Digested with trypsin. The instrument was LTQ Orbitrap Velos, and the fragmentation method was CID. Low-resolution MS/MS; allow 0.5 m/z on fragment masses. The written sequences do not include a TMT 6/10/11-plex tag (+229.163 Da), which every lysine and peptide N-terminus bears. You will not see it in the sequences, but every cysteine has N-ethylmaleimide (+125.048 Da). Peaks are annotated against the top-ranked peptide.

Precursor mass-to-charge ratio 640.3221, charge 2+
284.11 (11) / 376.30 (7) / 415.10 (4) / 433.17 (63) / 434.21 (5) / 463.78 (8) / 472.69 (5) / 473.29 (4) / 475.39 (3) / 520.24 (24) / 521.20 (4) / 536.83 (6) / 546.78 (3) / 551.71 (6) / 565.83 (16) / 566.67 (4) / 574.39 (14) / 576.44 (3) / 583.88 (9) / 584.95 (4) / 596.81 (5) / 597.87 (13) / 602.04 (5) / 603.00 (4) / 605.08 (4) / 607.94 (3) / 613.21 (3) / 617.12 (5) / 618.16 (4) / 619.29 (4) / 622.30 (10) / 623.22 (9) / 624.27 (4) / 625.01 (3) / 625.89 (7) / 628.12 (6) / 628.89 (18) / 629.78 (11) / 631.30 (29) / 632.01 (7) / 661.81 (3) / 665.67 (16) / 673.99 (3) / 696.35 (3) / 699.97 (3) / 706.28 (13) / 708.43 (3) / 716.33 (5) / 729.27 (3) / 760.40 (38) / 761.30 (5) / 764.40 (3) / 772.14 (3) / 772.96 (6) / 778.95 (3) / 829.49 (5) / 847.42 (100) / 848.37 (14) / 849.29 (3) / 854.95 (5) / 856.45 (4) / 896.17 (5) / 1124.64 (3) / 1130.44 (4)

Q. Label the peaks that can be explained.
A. y3+ at 433.17, y3+ iso1 at 434.21, b3+ at 475.39, y4+ at 520.24, y4+ iso1 at 521.20, b4+ at 574.39, precursor-H2O++ at 631.30, y5+ at 706.28, b5+ at 760.40, b5+ iso1 at 761.30, b6-H2O+ at 829.49, b6+ at 847.42, b6+ iso1 at 848.37

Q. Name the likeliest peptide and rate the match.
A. STGVWSPWM, probability 99%